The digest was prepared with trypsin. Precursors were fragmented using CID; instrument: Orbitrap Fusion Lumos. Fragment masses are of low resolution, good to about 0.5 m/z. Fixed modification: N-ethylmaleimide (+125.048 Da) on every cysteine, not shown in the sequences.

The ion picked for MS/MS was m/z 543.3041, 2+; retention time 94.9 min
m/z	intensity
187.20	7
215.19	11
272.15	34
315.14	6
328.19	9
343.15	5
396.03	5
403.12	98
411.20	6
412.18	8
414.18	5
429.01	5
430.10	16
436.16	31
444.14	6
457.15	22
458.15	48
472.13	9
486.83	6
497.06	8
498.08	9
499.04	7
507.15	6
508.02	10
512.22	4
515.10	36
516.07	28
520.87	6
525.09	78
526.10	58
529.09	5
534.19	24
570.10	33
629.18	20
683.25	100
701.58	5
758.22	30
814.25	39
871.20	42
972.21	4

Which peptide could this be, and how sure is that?
DVIEILMPR
Estimated confidence: firm

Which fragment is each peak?
272.15 -> y2, 403.12 -> y3, 629.18 -> y5, 315.14 -> y5 2+, 758.22 -> y6, 871.20 -> y7, 436.16 -> y7 2+, 215.19 -> b2, 328.19 -> b3, 457.15 -> b4, 570.10 -> b5, 683.25 -> b6, 814.25 -> b7, 498.08 -> y4-H2O, 429.01 -> a4, 534.19 -> precursor-H2O 2+

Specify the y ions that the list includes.
y2, y3, y5, y6 and y7.

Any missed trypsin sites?
The peptide contains none.